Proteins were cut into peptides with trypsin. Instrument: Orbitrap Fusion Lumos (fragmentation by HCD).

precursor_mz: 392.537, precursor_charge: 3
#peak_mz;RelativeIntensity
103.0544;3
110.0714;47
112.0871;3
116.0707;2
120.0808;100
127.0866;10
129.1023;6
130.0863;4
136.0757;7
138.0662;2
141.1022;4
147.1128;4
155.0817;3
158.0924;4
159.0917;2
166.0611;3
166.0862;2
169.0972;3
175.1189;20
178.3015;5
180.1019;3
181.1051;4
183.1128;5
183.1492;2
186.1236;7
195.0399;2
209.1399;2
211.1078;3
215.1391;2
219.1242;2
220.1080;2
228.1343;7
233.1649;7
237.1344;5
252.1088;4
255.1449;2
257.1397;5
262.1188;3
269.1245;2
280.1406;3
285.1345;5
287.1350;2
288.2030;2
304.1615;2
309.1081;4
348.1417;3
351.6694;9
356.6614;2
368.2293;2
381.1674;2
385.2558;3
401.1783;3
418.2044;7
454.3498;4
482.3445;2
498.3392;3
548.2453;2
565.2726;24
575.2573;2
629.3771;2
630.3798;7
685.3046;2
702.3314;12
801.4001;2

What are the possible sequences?
FLNVHFNER
Conf.: confident
Other possibilities: -

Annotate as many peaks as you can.
175.1189 -> y1; 304.1615 -> y2; 418.2044 -> y3; 565.2726 -> y4; 702.3314 -> y5; 351.6694 -> y5(2+); 801.4001 -> y6; 158.0924 -> y1-17; 287.1350 -> y2-17; 401.1783 -> y3-17; 548.2453 -> y4-17; 685.3046 -> y5-17; 233.1649 -> a2; 209.1399 -> internal VH-28; 228.1343 -> internal LN; 237.1344 -> internal VH; 257.1397 -> internal HF-28; 262.1188 -> internal FN; 285.1345 -> internal HF; 110.0714 -> imm. H; 112.0871 -> imm. R-17; 120.0808 -> imm. F

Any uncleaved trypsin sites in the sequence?
There are none.

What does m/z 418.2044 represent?
The ion y3 gives the peak at m/z 418.2044; it corresponds to the last 3 residues (NER), charge 1+.